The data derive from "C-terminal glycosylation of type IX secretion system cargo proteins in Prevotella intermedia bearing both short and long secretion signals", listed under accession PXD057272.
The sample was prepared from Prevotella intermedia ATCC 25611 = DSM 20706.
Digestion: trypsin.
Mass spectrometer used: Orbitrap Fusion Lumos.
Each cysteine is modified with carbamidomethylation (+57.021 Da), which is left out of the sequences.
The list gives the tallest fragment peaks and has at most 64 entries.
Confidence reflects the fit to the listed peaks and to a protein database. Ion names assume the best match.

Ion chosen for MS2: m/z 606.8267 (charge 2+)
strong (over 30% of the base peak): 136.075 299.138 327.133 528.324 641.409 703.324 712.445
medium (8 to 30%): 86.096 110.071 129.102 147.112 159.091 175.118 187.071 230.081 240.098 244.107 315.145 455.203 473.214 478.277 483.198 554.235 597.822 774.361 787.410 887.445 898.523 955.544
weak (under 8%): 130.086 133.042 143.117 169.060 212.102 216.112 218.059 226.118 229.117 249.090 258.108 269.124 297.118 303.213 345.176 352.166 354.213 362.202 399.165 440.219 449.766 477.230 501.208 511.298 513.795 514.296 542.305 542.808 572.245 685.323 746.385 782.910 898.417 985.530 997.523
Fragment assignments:
175.118: y1
303.213: y2
528.324: y4
641.409: y5
712.445: y6
898.523: y7
449.766: y7^2+
955.544: y8
478.277: y8^2+
513.795: y9^2+
542.305: y10^2+
187.071: b2
258.108: b3
501.208: b5
572.245: b6
685.323: b7
511.298: y4-NH3
169.060: b2-H2O
240.098: b3-H2O
297.118: b4-H2O
483.198: b5-H2O
554.235: b6-H2O
473.214: a5
597.822: prec-H2O^2+
216.112: int(GW-CO)
226.118: int(PQ)
244.107: int(GW)
315.145: int(AGW)
354.213: int(PQK)
86.096: imm. L/I
159.091: imm. W
514.296: y9^2+ M+1
542.808: y10^2+ M+1
Likeliest peptide: EGAGWALPQKR (near certain, 99%)
Precursor error: -1.9 ppm; Intensity explained: 58%; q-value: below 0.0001; Order not shown by the fragments: P8-Q9
Further peaks fit a co-eluting peptide: YYIAPEDQSK, charge 2, m/z 607.29; its peaks: y1 147.112, b2 327.133, y3 362.202, b3 440.219, y4 477.230, y6 703.324, y7 774.361, y8 887.445